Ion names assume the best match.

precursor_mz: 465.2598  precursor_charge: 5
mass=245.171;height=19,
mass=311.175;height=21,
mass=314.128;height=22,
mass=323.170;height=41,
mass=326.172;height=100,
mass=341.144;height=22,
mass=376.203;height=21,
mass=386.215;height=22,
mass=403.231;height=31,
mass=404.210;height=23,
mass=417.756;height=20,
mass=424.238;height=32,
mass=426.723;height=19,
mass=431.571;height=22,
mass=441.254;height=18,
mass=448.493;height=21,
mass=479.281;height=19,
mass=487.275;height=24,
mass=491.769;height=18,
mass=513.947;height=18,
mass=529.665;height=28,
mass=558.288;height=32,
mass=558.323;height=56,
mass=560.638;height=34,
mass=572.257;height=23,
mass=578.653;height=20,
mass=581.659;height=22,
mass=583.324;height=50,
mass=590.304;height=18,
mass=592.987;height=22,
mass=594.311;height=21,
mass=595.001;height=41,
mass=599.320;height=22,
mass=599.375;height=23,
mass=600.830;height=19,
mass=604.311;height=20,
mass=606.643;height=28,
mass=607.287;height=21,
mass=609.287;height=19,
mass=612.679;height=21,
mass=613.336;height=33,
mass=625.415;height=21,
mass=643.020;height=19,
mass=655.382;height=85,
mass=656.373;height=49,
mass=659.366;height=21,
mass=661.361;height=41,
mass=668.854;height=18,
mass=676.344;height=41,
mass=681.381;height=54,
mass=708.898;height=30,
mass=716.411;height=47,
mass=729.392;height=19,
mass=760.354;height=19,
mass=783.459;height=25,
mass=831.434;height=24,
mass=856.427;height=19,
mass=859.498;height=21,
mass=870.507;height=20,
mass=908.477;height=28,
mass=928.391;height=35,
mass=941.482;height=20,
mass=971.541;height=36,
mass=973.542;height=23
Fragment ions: y6 558.323 | y7 +P 655.382 | y8 +K 783.459 | y9 +S 870.507 | y10 +T 971.541 | y12(2+) +SE 594.311 | b5 583.324 | b8 +PEV 908.477 | b14(3+) 513.947 | b17(3+) +KPA 612.679 | b3-NH3 341.144 | int PEV 326.172
Proposed peptide: KDNPKPEVVKSETSKPAATAPK
Assignment confidence: 90%
PTMs: none
Calculated monoisotopic mass: 2321.2591 Da
Explained intensity: 26%
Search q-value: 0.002
Taxon: Chryseobacterium nematophagum
Observed mass: 2321.263 Da
Residues whose order the peaks leave open: K1-K5, P6-V8, V9-K10, S11-E12, A18-K22

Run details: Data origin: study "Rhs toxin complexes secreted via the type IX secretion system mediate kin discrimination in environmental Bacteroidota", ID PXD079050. Organism: Chryseobacterium nematophagum. Recorded for this sample: material: culture supernatant (secreted proteins); time: overnight culture; extract: TCA precipitation. The peptides result from digestion with trypsin. Instrument = timsTOF HT.